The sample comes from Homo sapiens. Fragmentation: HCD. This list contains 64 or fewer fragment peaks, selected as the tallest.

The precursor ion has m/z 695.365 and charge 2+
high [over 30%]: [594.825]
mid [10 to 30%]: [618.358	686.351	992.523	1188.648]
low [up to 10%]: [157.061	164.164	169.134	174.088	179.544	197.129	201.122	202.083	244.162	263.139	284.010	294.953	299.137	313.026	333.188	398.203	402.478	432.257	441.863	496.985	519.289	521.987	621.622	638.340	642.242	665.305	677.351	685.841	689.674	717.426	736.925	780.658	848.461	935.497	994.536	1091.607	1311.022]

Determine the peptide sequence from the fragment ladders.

Taking the precursor at m/z 695.365 with its charge of 2+, we get a neutral mass of 1388.715 Da.

y series, C-terminal end first, starting from the mass of water plus a proton (19.018):
y? 333.188: +314.170 = perhaps K + W (order unknown)
y? 432.257: +99.069 = V
y? 519.289: +87.032 = S
y? 618.358: +99.069 = V
y? 717.426: +99.068 = V
y? 848.461: +131.035 = M
y? 935.497: +87.036 = S
y? 992.523: +57.026 = G
y? 1188.648: +196.125 = perhaps P + V (order unknown)
From the last y ion to the whole peptide (MH+): 201.07 = perhaps N + S (order unknown)

b series (read from the N-terminus; start 1.007, a proton):
b2 202.083: +201.076 = perhaps N + S (order unknown)
b3 299.137: +97.054 = P
b4 398.203: +99.066 = V

Reading, N- to C-terminus: <201.076>PVGSMVVSV<314.170> (unresolved stretches are given as masses).

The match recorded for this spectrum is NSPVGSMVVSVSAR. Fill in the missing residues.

NS weighs 201.075, for the gap of 201.076.
SAR weighs 314.170, for the gap of 314.170.
Total: 1388.708 Da calculated, 1388.715 Da from the precursor.

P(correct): 99%
Annotated peaks: 333.188 = y3; 432.257 = y4; 519.289 = y5; 618.358 = y6; 717.426 = y7; 848.461 = y8; 935.497 = y9; 992.523 = y10; 1188.648 = y12; 594.825 = y12^2; 638.340 = y13^2; 202.083 = b2; 299.137 = b3; 398.203 = b4; 174.088 = a2; 686.351 = prec-H2O^2; 169.134 = PV-CO internal; 197.129 = PV internal